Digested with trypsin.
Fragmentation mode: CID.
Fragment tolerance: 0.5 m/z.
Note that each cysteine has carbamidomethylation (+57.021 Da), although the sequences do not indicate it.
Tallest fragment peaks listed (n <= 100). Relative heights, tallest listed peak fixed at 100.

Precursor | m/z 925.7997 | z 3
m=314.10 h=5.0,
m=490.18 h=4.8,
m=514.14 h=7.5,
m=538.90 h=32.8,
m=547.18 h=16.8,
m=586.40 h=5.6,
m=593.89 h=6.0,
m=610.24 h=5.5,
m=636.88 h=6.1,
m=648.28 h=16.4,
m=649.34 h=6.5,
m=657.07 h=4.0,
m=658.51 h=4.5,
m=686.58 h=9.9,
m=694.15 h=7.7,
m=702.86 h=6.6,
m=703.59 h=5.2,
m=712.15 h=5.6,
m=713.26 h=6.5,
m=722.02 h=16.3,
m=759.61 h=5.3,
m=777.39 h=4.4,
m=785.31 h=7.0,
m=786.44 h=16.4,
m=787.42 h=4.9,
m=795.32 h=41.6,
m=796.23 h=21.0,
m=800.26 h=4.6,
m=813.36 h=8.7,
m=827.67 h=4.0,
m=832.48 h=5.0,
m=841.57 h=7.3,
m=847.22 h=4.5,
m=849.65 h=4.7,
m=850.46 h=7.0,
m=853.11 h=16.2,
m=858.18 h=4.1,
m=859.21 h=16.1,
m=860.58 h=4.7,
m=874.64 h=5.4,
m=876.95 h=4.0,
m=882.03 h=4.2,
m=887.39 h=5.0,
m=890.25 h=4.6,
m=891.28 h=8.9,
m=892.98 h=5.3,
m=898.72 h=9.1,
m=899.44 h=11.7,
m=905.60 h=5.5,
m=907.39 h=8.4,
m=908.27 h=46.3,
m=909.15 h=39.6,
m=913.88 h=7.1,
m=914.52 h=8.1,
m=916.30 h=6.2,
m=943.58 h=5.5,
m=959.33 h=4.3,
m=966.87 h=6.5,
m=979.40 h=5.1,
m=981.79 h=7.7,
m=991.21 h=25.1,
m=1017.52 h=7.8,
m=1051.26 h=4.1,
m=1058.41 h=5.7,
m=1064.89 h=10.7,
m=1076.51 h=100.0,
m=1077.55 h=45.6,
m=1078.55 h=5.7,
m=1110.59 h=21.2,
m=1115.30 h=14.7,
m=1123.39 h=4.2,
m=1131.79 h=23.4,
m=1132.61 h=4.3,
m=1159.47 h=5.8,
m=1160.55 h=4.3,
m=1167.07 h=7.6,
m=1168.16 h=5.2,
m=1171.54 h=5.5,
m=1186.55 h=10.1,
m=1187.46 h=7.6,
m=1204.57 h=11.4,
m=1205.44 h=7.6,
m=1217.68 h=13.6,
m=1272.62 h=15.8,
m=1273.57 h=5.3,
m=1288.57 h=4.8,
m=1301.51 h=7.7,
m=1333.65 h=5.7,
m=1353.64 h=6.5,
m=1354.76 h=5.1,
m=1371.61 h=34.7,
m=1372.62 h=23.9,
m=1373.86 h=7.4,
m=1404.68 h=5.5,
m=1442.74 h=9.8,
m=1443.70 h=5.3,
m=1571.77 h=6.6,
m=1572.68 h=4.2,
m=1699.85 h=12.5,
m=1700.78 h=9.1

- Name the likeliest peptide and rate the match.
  {"SLPTDPTTTNMLVAEQPAIFTGSEVR": "very strong"}

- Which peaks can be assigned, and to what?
  490.18 (y4), 514.14 (b5), 538.90 (y10^2), 547.18 (y5), 648.28 (y6), 649.34 (y6 M+1), 686.58 (b13^2), 702.86 (y13^2), 722.02 (b14^2), 785.31 (a8), 786.44 (b15^2), 795.32 (y7), 796.23 (y7 M+1), 813.36 (b8), 850.46 (b16^2), 874.64 (y16^2), 899.44 (b17^2), 908.27 (y8), 914.52 (b9), 979.40 (y9), 991.21 (b19^2), 1064.89 (b20^2), 1076.51 (y10), 1077.55 (y10 M+1), 1115.30 (b21^2), 1131.79 (y21^2), 1159.47 (b11), 1160.55 (b11 M+1), 1186.55 (y11-18), 1187.46 (y11-18 M+1), 1204.57 (y11), 1205.44 (y11 M+1), 1272.62 (b12), 1273.57 (b12 M+1), 1333.65 (y12), 1353.64 (b13-18), 1354.76 (b13-18 M+1), 1371.61 (b13), 1372.62 (b13 M+1), 1404.68 (y13), 1442.74 (b14), 1443.70 (b14 M+1), 1571.77 (b15), 1572.68 (b15 M+1), 1699.85 (b16), 1700.78 (b16 M+1)

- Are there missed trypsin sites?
  The peptide contains none.

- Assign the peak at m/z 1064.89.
  m/z 1064.89 represents b20^2, namely the first 20 residues (SLPTDPTTTNMLVAEQPAIF), charge 2+.